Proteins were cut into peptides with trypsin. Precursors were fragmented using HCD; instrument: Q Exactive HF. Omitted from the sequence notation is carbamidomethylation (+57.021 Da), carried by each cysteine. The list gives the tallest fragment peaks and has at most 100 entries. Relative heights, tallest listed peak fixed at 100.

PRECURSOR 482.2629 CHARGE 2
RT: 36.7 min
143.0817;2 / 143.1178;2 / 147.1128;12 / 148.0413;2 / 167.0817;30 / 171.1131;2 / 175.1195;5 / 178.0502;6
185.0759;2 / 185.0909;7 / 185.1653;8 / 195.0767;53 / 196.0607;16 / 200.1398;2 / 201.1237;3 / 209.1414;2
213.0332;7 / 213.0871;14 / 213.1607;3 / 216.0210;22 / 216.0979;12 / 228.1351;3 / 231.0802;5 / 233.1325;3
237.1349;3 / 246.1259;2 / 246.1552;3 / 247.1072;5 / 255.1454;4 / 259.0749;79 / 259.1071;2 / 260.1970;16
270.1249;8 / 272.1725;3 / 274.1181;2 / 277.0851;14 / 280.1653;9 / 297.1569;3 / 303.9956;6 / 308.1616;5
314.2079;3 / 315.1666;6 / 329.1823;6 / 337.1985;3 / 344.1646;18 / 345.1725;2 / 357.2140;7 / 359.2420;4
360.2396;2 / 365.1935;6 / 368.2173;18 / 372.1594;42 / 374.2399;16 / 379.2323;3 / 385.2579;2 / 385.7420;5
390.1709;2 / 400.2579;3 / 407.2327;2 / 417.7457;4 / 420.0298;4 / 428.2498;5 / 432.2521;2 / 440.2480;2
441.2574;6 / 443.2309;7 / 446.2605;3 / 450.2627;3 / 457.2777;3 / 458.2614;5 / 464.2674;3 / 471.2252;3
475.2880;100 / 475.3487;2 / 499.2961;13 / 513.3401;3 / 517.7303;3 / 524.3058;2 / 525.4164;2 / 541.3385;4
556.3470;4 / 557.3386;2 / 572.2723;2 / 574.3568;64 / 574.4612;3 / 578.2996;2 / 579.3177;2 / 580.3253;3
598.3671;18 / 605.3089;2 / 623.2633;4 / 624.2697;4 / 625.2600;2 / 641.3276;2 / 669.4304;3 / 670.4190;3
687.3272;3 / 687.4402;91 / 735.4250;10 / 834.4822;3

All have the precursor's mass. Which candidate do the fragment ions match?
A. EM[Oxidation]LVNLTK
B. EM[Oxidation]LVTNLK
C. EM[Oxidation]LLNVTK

EM[Oxidation]LVTNLK, option B.

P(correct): 99%
Marked peaks: 147.1128 y1 | 185.1653 internal LV-CO | 200.1398 internal NL-CO | 201.1237 internal VT | 213.0871 b2-CH4SO | 213.1607 internal LV | 216.0979 internal TN | 228.1351 internal NL | 259.0749 b2-H2O | 260.1970 y2 | 277.0851 b2 | 297.1569 internal VTN-H2O | 314.2079 internal LVT | 315.1666 internal VTN | 329.1823 internal TNL | 357.2140 y3-NH3 | 372.1594 b3-H2O | 374.2399 y3 | 385.7420 y7-CH4SO(2+) | 390.1709 b3 | 417.7457 y7(2+) | 428.2498 internal LVTN | 450.2627 precursor-CH4SO(2+) | 457.2777 y4-H2O | 458.2614 y4-NH3 | 471.2252 b4-H2O | 475.2880 y4 | 556.3470 y5-H2O | 572.2723 b5-H2O | 574.3568 y5 | 669.4304 y6-H2O | 670.4190 y6-NH3 | 687.4402 y6 | 834.4822 y7